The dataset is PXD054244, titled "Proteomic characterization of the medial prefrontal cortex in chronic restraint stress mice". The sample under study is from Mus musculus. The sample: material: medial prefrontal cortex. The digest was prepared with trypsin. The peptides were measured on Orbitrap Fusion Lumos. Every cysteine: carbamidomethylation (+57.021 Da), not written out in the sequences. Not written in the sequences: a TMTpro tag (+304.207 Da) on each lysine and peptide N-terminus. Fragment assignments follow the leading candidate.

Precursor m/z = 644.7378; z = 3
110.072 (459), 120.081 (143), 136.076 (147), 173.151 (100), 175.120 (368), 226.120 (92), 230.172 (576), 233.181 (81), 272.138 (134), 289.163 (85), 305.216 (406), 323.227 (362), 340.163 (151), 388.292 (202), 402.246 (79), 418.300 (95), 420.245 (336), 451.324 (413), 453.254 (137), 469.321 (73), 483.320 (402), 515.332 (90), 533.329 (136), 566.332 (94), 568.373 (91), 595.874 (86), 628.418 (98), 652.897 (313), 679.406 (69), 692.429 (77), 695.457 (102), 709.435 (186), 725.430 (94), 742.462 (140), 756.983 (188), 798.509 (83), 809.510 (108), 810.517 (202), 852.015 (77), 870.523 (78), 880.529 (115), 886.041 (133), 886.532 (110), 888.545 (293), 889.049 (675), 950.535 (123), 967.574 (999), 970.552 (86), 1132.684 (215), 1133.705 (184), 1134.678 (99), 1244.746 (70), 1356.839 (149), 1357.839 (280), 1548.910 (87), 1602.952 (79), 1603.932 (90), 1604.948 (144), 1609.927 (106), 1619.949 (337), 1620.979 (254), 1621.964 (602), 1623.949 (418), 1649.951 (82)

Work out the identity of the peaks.
y(1) = 175.120 | y(2)-NH3 = 272.138 | y(2) = 289.163 | intact tag = 305.216 | internal-PQN = 340.163 | y(3) = 402.246 | b(1) = 420.245 | b(3)^2 = 483.320 | y(4) = 515.332 | b(2) = 533.329 | internal-PQNLL = 566.332 | b(5)^2 = 595.874 | y(5) = 628.418 | b(6)^2 = 652.897 | b(7)^2 = 709.435 | y(6)-NH3 = 725.430 | y(6) = 742.462 | y(10)^2 = 756.983 | y(7) = 870.523 | y(8)-NH3 = 950.535 | y(8) = 967.574

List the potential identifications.
DLKPQNLLINR - 99%